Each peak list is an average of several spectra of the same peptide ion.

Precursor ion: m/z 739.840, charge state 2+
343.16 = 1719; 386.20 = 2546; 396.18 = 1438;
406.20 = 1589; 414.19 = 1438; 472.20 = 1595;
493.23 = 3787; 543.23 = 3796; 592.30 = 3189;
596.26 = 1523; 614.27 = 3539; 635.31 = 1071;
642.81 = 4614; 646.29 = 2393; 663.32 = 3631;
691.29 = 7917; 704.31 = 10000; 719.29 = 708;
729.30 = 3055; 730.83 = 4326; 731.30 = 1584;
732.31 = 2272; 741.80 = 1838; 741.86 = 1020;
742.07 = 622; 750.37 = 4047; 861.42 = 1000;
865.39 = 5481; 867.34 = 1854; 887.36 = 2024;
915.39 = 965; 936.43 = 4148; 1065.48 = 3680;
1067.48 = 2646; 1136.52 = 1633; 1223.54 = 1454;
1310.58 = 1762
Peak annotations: 406.20 y(4), 493.23 y(5), 592.30 y(6), 663.32 y(7), 750.37 y(8), 865.39 y(9), 936.43 y(10), 1065.48 y(11), 1136.52 y(12), 1223.54 y(13), 1310.58 y(14), 704.31 y(15)++, 343.16 b(4), 414.19 b(5), 543.23 b(6), 614.27 b(7), 729.30 b(8), 887.36 b(10), 646.29 y(7)-NH3, 396.18 b(5)-H2O, 596.26 b(7)-H2O, 386.20 a(5), 730.83 parent-H2O++, 472.20 int. PSSAE
Putative IDs:
  APSSAEADSAVSSSGR (confidence 99%)
Formula: C57H95N19O27; Monoisotopic mass: 1477.6645 Da; Stretches of unproven order: S13-R16

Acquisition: The sample originates from Zea mays. Fragmentation was done with CID.